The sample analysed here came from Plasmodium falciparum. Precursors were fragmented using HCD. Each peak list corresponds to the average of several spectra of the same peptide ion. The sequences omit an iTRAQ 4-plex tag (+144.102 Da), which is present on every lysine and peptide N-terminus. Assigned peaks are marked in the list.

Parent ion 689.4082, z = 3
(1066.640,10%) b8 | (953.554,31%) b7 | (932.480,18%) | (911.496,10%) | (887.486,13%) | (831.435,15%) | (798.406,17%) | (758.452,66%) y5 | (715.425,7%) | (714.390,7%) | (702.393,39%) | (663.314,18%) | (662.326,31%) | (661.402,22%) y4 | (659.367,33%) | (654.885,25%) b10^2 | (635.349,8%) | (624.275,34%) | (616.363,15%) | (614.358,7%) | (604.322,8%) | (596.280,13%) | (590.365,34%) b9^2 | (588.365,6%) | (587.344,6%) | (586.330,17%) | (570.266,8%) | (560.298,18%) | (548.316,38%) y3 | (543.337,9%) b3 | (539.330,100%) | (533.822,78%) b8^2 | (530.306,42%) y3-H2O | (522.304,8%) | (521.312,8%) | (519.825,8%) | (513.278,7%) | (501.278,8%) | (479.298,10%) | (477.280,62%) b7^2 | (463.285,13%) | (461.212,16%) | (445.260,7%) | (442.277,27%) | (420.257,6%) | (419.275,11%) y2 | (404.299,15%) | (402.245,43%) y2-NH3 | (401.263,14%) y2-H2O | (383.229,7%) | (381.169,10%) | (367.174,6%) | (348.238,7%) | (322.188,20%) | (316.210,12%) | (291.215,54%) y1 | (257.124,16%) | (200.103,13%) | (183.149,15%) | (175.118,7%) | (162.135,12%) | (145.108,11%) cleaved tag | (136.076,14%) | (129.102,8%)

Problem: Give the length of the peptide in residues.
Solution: Residues: 15.

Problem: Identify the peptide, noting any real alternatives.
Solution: EIRPALELLEPIEQK, 99%

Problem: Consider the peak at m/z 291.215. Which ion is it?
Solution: The annotation at m/z 291.215 is y1, which stands for the last residue (K), charge 1+.